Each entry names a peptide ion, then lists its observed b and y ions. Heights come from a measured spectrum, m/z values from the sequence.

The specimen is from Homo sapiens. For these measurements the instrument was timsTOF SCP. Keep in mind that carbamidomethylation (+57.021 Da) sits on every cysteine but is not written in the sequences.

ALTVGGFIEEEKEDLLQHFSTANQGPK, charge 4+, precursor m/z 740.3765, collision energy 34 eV
244.1656 -- 8 y2
286.1761 -- 66 b3
301.1870 -- 38 y3
401.7063 -- 100 y8^2
429.2456 -- 43 y4
543.7700 -- 84 y10^2
607.7993 -- 54 y11^2
715.3734 -- 21 y7
720.8834 -- 81 y13^2
802.4053 -- 35 y8
842.9181 -- 43 y15^2
906.9656 -- 6 y16^2
949.4738 -- 58 y9
1036.0082 -- 13 y18^2
1086.5327 -- 13 y10
1100.5294 -- 45 y19^2
1230.6057 -- 57 y21^2

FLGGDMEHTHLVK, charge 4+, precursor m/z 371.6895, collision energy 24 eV
248.6657 -- 90 y4^2
359.2653 -- 7 y3
367.7190 -- 100 y6^2
432.2403 -- 44 y7^2
496.3242 -- 51 y4
497.7606 -- 44 y8^2
583.7848 -- 83 y10^2
597.3719 -- 41 y5
734.4308 -- 36 y6
863.4734 -- 67 y7

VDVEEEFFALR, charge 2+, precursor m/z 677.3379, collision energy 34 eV
314.1711 -- 100 b3
443.2137 -- 86 b4
506.3085 -- 72 y4
653.3770 -- 55 y5
701.2988 -- 73 b6
782.4196 -- 69 y6
911.4622 -- 72 y7
1040.5048 -- 85 y8

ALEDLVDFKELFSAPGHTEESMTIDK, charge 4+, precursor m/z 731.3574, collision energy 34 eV
262.1397 -- 84 y2
429.1980 -- 91 b4
672.8087 -- 98 y12^2
751.8432 -- 100 y14^2
1053.4769 -- 68 y9
1084.0225 -- 9 y19^2
1160.5834 -- 36 b10
1190.5358 -- 94 y10

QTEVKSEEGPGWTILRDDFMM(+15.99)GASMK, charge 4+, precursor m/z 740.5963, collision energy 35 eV
278.1533 -- 74 y2
359.1561 -- 48 b3
365.1853 -- 85 y3
493.2439 -- 82 y5
494.7327 -- 90 b9^2
673.3515 -- 17 b6
765.8593 -- 49 y13^2
816.3831 -- 100 y14^2
909.4228 -- 50 y15^2
937.9335 -- 58 y16^2
986.4599 -- 48 y17^2
988.4582 -- 35 b9
1148.4421 -- 47 y10
1160.5493 -- 7 b20^2
1187.5293 -- 48 y21^2

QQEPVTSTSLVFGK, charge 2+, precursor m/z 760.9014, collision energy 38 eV
257.1244 -- 89 b2
351.2027 -- 59 y3
386.1670 -- 54 b3
450.2711 -- 59 y4
582.2882 -- 46 b5
650.3872 -- 100 y6
751.4349 -- 43 y7
838.4669 -- 56 y8
939.5146 -- 61 y9
1135.6357 -- 53 y11

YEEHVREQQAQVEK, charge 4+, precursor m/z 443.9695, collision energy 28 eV
276.1554 -- 59 y2
293.1132 -- 72 b2
375.2238 -- 68 y3
407.6957 -- 85 b6^2
472.2170 -- 87 b7^2
503.2824 -- 65 y4
536.2463 -- 88 b8^2
558.2938 -- 96 y9^2
559.2147 -- 17 b4
574.3195 -- 52 y5
600.2756 -- 100 b9^2
635.7942 -- 93 b10^2
658.2831 -- 54 b5
702.3781 -- 47 y6

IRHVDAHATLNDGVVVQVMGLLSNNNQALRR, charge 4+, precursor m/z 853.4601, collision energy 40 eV
415.2250 -- 69 b7^2
450.7436 -- 69 b8^2
501.2674 -- 68 b9^2
506.3198 -- 45 b4
557.8094 -- 76 b10^2
614.8309 -- 67 b11^2
621.3467 -- 59 b5
672.3444 -- 64 b12^2
678.3787 -- 55 y12^2
692.3839 -- 42 b6
700.8551 -- 99 b13^2
743.8990 -- 51 y13^2
750.3893 -- 85 b14^2
757.4427 -- 29 y6
799.9235 -- 15 b15^2
829.4427 -- 82 b7
849.4577 -- 100 b16^2
857.4625 -- 46 y15^2
906.9967 -- 43 y16^2
956.5309 -- 58 y17^2
1149.1107 -- 45 y21^2
1256.1766 -- 54 y23^2

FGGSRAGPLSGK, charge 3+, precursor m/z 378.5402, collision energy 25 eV
291.1663 -- 27 y3
317.1588 -- 22 b7^2
365.6852 -- 11 b8^2
404.2504 -- 14 y4
436.7511 -- 21 y9^2
465.2618 -- 17 y10^2
493.7725 -- 100 y11^2
501.3031 -- 24 y5
505.2518 -- 16 b5
558.3246 -- 8 y6
629.3617 -- 11 y7
633.3104 -- 23 b7
785.4628 -- 9 y8
843.4471 -- 9 b9
872.4948 -- 3 y9

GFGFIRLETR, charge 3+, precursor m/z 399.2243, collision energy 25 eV
276.1666 -- 38 y2
394.2429 -- 84 y6^2
405.2092 -- 24 y3
467.7771 -- 59 y7^2
496.2878 -- 100 y8^2
518.2933 -- 31 y4
569.8220 -- 32 y9^2
674.3944 -- 23 y5

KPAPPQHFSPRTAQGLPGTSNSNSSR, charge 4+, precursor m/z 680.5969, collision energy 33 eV
378.7112 -- 89 b7^2
495.7614 -- 100 b9^2
503.7310 -- 92 y10^2
550.2579 -- 52 y5
619.3562 -- 45 b6
652.8131 -- 88 y13^2
664.3009 -- 30 y6
800.9208 -- 69 b15^2
857.4628 -- 55 b16^2
908.9484 -- 76 y18^2
909.4020 -- 51 y9
1006.4548 -- 7 y10

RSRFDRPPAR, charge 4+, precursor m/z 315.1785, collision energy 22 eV
246.1561 -- 86 y2
298.6850 -- 53 y5^2
331.6721 -- 71 b5^2
343.2088 -- 100 y3
356.1985 -- 48 y6^2
400.2415 -- 74 b3
429.7327 -- 69 y7^2
440.2616 -- 87 y4
662.3369 -- 43 b5
711.3896 -- 54 y6

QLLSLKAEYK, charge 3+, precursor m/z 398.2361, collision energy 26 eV
310.1761 -- 92 y2
419.7371 -- 80 y7^2
439.2187 -- 77 y3
442.2660 -- 92 b4
476.2791 -- 100 y8^2
510.2558 -- 68 y4
555.3501 -- 31 b5
638.3508 -- 38 y5
751.4349 -- 30 y6
838.4669 -- 49 y7

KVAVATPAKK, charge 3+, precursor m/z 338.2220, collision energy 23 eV
275.2078 -- 100 y2
299.2078 -- 56 b3
346.2449 -- 55 y3
398.2762 -- 49 b4
443.2976 -- 83 y4
469.3133 -- 46 b5
544.3453 -- 46 y5
615.3824 -- 56 y6
714.4509 -- 61 y7